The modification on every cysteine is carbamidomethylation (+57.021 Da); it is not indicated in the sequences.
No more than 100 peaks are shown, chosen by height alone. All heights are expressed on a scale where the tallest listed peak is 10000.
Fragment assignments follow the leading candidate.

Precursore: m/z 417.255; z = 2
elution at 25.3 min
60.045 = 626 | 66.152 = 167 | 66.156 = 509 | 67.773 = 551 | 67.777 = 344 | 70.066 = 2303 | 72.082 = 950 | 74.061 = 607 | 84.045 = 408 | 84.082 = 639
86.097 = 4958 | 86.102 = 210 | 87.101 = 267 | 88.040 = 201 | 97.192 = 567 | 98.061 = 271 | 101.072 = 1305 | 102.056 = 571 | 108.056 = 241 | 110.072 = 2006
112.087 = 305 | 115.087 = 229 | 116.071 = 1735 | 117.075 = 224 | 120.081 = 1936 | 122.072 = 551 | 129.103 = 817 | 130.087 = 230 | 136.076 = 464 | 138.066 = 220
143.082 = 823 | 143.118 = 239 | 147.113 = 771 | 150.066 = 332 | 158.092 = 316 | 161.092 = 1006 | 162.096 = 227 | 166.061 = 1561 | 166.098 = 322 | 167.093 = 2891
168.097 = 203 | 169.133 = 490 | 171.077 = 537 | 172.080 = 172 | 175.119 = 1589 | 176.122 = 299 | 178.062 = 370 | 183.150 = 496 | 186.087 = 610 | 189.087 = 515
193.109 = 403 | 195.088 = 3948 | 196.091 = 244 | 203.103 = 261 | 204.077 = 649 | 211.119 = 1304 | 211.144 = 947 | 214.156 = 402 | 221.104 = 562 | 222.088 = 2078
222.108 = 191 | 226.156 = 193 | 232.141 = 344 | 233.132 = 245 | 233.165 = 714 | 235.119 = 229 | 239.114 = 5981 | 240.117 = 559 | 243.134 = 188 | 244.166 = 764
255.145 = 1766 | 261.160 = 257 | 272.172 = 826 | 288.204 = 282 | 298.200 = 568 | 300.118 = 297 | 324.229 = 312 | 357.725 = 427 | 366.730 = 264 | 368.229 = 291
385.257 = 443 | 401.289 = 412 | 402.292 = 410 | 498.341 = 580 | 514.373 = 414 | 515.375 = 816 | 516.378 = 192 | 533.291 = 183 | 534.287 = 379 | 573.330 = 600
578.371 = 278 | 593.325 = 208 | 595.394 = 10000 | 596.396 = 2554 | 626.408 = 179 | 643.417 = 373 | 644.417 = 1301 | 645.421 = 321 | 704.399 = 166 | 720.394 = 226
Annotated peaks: imm. P (70.066); a1 (74.061); imm. L/I (86.097); imm. L/I+i (87.101); imm. H (110.072); imm. R-17 (112.087); y1-17 (158.092); y1 (175.119); y1+i (176.122); PL-28 internal (183.150); a2 (211.119); PL internal (211.144); b2-18 (221.104); b2-18+i (222.108); HP internal (235.119); b2 (239.114); b2+i (240.117); y2-17 (255.145); y2 (272.172); y5^2 (298.200); PLL internal (324.229); y6^2 (366.730); y3-17 (368.229); y3 (385.257); y4 (498.341); y5-17 (578.371); y5 (595.394); y5+i (596.396)
Putative IDs:
* THPLLPR, high
Modifications: none
Molecular formula: C38H64N12O9
Monoisotopic mass: 832.4919 Da
Share of listed intensity explained: 49%
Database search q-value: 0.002
Observed mass: 832.495 Da
Cleavage: one end was not made by the enzyme

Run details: Sample details: material: dried whole insect powder. The digest was prepared with trypsin. Spectra from Q Exactive HF.